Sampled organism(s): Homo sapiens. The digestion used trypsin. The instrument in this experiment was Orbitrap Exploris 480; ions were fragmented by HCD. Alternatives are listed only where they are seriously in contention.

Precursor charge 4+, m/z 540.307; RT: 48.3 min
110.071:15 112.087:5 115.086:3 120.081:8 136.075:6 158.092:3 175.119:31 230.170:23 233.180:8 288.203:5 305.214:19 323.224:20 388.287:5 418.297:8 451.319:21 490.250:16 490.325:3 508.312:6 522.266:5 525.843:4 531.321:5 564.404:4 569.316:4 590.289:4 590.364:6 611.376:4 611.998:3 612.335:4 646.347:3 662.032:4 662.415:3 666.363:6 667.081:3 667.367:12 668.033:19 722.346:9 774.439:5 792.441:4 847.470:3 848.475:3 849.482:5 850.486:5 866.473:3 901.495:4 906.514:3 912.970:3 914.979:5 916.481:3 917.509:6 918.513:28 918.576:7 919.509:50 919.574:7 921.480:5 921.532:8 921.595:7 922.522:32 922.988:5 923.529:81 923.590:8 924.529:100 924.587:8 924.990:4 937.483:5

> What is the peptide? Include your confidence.
[TMTpro]-LK[TMTpro]EAETRAEFAER, firm, 99%

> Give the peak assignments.
immonium R-NH3 at 112.087, immonium F at 120.081, y1-NH3 at 158.092, y1 at 175.119, whole tag at 305.214, b1 at 418.297, y8(2+) at 490.250, b3(2+) at 490.325, y4 at 522.266, b4(2+) at 525.843, y10(2+) at 590.289, b5(2+) at 590.364, b12(3+) at 662.032, y6 at 722.346, b11-NH3(2+) at 919.509

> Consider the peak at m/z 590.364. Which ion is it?
m/z 590.364: b5(2+), the first 5 residues (LKEAE), charge 2+.